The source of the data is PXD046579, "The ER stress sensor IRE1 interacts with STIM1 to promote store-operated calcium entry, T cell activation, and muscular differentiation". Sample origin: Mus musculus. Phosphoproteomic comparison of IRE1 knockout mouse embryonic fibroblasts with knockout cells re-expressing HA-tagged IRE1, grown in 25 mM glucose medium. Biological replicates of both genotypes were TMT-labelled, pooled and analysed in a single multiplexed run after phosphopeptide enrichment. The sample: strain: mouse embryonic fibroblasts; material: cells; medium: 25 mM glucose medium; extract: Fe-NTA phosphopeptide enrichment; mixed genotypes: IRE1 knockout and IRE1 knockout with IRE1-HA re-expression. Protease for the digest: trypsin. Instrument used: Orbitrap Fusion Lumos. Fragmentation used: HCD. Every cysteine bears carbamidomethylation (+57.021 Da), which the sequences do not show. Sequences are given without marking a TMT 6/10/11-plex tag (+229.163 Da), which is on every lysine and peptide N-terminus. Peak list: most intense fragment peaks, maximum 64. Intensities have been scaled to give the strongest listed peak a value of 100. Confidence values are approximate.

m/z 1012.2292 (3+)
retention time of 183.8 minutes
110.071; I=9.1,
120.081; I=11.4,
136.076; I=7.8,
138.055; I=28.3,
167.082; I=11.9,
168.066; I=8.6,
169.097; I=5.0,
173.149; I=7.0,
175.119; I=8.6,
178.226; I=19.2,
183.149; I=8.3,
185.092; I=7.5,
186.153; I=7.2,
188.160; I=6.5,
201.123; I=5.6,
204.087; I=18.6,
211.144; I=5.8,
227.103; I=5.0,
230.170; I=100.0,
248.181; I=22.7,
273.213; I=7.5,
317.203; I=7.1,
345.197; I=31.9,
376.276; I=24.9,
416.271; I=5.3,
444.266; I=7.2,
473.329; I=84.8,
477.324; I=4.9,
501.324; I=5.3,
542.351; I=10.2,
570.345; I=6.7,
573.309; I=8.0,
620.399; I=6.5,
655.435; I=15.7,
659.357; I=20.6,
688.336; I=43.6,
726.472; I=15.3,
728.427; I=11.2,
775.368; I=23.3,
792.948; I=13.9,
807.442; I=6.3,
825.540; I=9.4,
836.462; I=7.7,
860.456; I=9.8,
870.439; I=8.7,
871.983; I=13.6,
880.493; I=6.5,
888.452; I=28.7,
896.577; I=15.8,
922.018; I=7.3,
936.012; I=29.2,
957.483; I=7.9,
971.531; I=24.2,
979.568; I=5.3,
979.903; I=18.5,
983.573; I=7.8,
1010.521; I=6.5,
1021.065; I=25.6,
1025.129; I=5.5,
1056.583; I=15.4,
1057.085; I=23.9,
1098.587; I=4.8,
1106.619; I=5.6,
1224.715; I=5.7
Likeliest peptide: DVEDSLPIKESAQAVAVALS(+79.97)PK
Conf.: almost certain, 99%
Alternatives: none found
Formula: C123[13C]12H228N28[15N]3O44P | Calculated monoisotopic mass: 3033.6608 Da | Share of listed intensity explained: 68% | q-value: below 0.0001 | Protein: Protein SON (Son, Q9QX47) | Species: Mus musculus | Precursor neutral mass: 3033.666 Da | Order not fixed by the main ion series: P7-I8, V17-S20
Assignments: 183.149 int LP-CO | 201.123 int SL | 211.144 int LP | 230.170 intact tag | 317.203 a1 | 345.197 b1 | 376.276 y1 | 416.271 a2 | 444.266 b2 | 473.329 y2 | 542.351 y3-H3PO4 | 573.309 b3 | 655.435 y4-H3PO4 | 688.336 b4 | 726.472 y5-H3PO4 | 728.427 b9²⁺ | 775.368 b5 | 792.948 b10²⁺ | 825.540 y6-H3PO4 | 836.462 b11²⁺ | 860.456 a6 | 870.439 b6-H2O | 871.983 b12²⁺ | 888.452 b6 | 896.577 y7-H3PO4 | 936.012 b13²⁺ | 971.531 b14²⁺ | 979.568 prec-H3PO4³⁺ | 1021.065 b15²⁺ | 1025.129 y16-H3PO4²⁺ | 1056.583 b16²⁺ | 1057.085 b16²⁺ M+1 | 1098.587 b8